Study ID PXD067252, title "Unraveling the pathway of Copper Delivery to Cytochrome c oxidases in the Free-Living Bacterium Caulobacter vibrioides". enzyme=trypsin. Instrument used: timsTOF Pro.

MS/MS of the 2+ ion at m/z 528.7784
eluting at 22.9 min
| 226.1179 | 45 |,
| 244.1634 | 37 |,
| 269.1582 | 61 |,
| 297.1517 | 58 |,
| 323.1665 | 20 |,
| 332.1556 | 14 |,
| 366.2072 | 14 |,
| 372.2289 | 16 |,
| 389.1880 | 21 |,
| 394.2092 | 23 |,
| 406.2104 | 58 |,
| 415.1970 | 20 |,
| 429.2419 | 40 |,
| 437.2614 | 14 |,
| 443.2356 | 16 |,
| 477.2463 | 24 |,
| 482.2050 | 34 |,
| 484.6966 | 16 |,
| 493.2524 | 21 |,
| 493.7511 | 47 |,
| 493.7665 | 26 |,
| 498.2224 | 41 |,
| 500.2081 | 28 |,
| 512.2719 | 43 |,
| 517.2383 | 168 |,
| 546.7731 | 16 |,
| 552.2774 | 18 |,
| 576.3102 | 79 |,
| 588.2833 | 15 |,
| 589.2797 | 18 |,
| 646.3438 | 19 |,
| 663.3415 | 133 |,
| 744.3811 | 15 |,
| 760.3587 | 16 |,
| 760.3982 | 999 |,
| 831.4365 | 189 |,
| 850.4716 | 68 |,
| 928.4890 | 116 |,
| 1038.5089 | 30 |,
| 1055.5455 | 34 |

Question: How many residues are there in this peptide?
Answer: 11 residues.

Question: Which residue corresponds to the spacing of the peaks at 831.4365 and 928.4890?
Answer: Spacing 97.0525 -> proline (P), residue mass 97.0528.

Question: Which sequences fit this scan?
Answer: AGPAPSFGQPK
How sure: high

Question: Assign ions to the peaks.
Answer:
mz,ion
226.1179,b3
244.1634,y2
269.1582,a4
297.1517,b4
323.1665,y6-H2O^2
372.2289,y3
394.2092,b5
429.2419,y4
493.2524,y10^2
517.2383,internal PSFGQ
576.3102,y5
663.3415,y6
760.3982,y7
831.4365,y8
928.4890,y9